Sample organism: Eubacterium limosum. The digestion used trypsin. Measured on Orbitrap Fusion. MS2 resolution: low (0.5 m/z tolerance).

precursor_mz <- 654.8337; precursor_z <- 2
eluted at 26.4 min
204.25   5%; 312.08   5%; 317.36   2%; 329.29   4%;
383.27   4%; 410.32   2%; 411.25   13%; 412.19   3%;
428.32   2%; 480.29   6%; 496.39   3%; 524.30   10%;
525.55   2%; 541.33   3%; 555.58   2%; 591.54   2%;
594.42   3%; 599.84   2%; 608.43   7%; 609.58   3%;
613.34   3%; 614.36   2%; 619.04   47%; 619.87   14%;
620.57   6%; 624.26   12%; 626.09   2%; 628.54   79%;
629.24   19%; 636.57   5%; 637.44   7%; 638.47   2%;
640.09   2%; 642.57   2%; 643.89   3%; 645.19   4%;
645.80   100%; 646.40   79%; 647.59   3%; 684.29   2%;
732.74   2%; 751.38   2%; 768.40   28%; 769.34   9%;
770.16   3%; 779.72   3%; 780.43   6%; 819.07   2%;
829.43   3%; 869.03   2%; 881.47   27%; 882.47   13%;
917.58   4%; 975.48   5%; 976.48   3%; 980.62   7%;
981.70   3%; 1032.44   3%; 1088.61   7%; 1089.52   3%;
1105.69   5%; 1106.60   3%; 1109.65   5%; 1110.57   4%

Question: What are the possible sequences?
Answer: QAEVIC[Carbamidomethyl]QYLGK
Confidence in the match: 99%

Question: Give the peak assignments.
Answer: 204.25 is y2, 317.36 is y3, 329.29 is b3, 410.32 is b4-H2O, 411.25 is b4-NH3, 412.19 is b4-NH3 isotope, 428.32 is b4, 480.29 is y4, 524.30 is b5-NH3, 541.33 is b5, 608.43 is y5, 609.58 is y5 isotope, 645.80 is precursor-H2O++, 684.29 is b6-NH3, 751.38 is y6-NH3, 768.40 is y6, 769.34 is y6 isotope, 829.43 is b7, 881.47 is y7, 882.47 is y7 isotope, 975.48 is b8-NH3, 976.48 is b8-NH3 isotope, 980.62 is y8, 981.70 is y8 isotope, 1088.61 is b9-NH3, 1089.52 is b9-NH3 isotope, 1105.69 is b9, 1106.60 is b9 isotope, 1109.65 is y9, 1110.57 is y9 isotope

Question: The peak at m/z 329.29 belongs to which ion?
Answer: Peak m/z 329.29 -> b3: the first 3 residues (QAE), charge 1+.